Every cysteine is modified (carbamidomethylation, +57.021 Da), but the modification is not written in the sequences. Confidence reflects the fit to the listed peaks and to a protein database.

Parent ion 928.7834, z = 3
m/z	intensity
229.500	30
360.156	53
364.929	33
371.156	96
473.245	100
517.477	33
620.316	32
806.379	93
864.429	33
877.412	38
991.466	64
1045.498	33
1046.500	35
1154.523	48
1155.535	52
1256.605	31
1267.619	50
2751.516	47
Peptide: NAEEIQNFVPDFIIYNAGEFPSNR
Confidence in the match: 90%
Monoisotopic mass: 2783.3191 Da | Intensity explained: 66% | Bond coverage: 8 of 23 | Order not fixed by the main ion series: N1-V9, P10-I13, G18-E19, P21-R24
Assignments:
- y4, 473.245
- y5, 620.316
- y7, 806.379
- y8, 877.412
- y9, 991.466
- y10, 1154.523
- y11, 1267.619
- b9, 1045.498
- int(PDF), 360.156
- b9 isotope, 1046.500
- y10 isotope, 1155.535

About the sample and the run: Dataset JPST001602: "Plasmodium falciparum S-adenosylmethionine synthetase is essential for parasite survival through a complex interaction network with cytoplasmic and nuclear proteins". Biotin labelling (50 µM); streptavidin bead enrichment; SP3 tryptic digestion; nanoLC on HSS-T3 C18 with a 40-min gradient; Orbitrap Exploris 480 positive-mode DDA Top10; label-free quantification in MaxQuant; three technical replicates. Digestion was done with trypsin. Fragmentation: HCD.